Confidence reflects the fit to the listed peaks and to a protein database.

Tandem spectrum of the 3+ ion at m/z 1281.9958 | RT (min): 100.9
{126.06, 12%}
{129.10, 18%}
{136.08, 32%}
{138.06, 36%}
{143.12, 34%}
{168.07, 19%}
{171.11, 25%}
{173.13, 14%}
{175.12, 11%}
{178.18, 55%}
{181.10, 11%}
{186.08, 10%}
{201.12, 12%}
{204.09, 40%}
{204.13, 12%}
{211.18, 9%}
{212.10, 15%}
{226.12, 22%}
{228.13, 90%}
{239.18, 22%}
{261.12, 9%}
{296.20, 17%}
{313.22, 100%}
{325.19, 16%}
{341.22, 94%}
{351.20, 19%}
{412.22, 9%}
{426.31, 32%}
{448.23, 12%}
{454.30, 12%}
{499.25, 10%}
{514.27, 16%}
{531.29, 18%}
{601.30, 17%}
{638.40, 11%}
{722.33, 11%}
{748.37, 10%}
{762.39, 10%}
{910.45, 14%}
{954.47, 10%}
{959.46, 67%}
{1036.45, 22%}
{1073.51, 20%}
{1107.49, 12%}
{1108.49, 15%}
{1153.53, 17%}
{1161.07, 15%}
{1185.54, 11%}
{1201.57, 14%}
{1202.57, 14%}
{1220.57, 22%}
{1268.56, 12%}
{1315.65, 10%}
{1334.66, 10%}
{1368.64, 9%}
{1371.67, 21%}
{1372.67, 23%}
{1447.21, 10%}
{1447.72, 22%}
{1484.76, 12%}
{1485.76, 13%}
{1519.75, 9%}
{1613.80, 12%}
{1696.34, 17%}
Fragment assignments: 204.13 -> y2 +GK, 351.20 -> y3 +F, 514.27 -> y4 +Y, 601.30 -> y5 +S, 748.37 -> y6 +F, 959.46 -> y8 +PN, 1073.51 -> y9 +N, 1201.57 -> y10 +Q, 1371.67 -> y12 +GI, 1484.76 -> y13 +L, 1613.80 -> y14 +E, 171.11 -> b2 +GI, 228.13 -> b3 +G, 341.22 -> b4 +L, 454.30 -> b5 +I, 129.10 -> y1-H2O, 143.12 -> a2, 313.22 -> a4, 426.31 -> a5, 412.22 -> int. PTVN, 499.25 -> int. PTVNS, 136.08 -> immonium Y, 1202.57 -> y10 iso1, 1372.67 -> y12 iso1, 1485.76 -> y13 iso1
Candidate: GIGLIPTVNSPGHMDAILNAMKELGIQNPNFSYFGK (highly likely)
Mods: none | Molecular formula: C173H271N45O50S2 | Explained intensity: 54% | Bonds covered: 15 of 35 | Neutral mass: 3842.966 Da | Stretches of unproven order: G1-I2, P6-K22, G25-I26, P29-N30, G35-K36

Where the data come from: Proteolysis was carried out with trypsin. Peptides were fragmented with HCD and the spectra were recorded on Orbitrap Fusion Lumos.